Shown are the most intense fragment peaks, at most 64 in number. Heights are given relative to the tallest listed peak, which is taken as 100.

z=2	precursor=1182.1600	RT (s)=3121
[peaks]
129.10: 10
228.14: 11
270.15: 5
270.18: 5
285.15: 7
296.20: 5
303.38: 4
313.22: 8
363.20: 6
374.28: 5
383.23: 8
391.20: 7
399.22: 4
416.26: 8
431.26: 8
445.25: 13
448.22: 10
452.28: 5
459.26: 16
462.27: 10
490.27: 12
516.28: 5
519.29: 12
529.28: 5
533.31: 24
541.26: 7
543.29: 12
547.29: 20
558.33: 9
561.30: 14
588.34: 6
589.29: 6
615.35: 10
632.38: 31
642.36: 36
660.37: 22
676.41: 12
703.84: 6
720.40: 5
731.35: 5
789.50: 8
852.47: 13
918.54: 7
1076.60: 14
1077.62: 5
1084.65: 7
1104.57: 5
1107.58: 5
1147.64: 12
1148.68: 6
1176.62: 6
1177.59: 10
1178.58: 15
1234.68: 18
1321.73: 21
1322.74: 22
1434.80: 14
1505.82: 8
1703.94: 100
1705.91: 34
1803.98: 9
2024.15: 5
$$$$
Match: GIGLGYVPTALSSAGTEIFIQIR [very high]
PTMs: none
Elemental formula: C108H175N27O32
Theoretical neutral mass: 2362.2896 Da
Error: +6.7 ppm
Bonds covered: 13 of 22
From protein: Aminomethyltransferase (gcvT, F0RH85)
Order taken from the database: G1-G3, L4-Y6, P8-T9, G15-T16, F19-I20, Q21-R23
Identified fragments: 416.26 y3 | 676.41 y5 | 789.50 y6 | 918.54 y7 | 1076.60 y9 | 1147.64 y10 | 1234.68 y11 | 1321.73 y12 | 1434.80 y13 | 1505.82 y14 | 1703.94 y16 | 852.47 y16 2+ | 228.14 b3 | 561.30 b6 | 660.37 b7 | 543.29 b6-H2O | 642.36 b7-H2O | 533.31 a6 | 632.38 a7 | 270.15 int. PTA | 383.23 int. PTAL | 391.20 int. GLGY | 1322.74 y12 M+1

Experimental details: The study's record names Cellulophaga lytica and Pseudosulfitobacter pseudonitzschiae. Recorded for this sample: material: cells from agar colonies; medium: RMAR agar (1.2% agar). The sample was digested using trypsin. Instrument used: Orbitrap Exploris 480. Fragmentation used: HCD.